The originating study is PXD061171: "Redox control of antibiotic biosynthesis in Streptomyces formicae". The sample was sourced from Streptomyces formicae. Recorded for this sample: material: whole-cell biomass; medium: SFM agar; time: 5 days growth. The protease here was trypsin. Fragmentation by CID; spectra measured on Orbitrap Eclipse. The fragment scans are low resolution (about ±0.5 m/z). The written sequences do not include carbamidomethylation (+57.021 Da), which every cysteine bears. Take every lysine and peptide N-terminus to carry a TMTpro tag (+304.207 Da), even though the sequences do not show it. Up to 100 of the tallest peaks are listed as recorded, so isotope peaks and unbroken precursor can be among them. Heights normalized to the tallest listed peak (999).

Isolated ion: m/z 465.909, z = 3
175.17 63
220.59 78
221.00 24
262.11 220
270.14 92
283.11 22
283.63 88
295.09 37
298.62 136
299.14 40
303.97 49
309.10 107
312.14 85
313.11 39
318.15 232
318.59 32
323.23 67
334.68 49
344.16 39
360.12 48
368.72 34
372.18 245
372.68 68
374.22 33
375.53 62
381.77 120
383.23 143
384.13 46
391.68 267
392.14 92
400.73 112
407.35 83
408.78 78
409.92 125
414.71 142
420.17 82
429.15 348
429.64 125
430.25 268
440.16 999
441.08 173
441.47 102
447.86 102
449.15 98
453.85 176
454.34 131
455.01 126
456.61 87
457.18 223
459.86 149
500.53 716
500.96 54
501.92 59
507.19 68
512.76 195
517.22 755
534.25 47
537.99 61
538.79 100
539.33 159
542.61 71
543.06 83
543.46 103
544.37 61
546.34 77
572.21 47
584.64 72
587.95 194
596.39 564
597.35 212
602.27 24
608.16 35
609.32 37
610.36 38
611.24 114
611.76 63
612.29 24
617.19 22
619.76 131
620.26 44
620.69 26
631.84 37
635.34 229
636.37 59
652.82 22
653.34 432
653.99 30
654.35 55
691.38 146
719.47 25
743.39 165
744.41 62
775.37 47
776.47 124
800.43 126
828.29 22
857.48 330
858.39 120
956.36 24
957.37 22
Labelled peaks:
175.17	y1
270.14	y5(2+)
298.62	y6(2+)
312.14	y2
372.18	y7(2+)
383.23	y3
384.13	y3 isotope
429.15	b5(2+)
440.16	y4
441.08	y4 isotope
539.33	y5
543.06	b8(2+)
596.39	y6
597.35	y6 isotope
611.24	b9(2+)
635.34	b3-H2O
636.37	b3-H2O isotope
653.34	b3
743.39	y7
744.41	y7 isotope
800.43	b4
857.48	b5
858.39	b5 isotope
Matches:
1. CSTFGVGAHR (secure)
Molecular formula: C53[13C]7H95N17[15N]2O17S | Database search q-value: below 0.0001 | Protein match: Putative lipoprotein (KY5_4872, A0A291QDK6) | Protein's organism: Streptomyces formicae | Measured neutral mass: 1394.705 Da | Residues the ladder does not order: C1-T3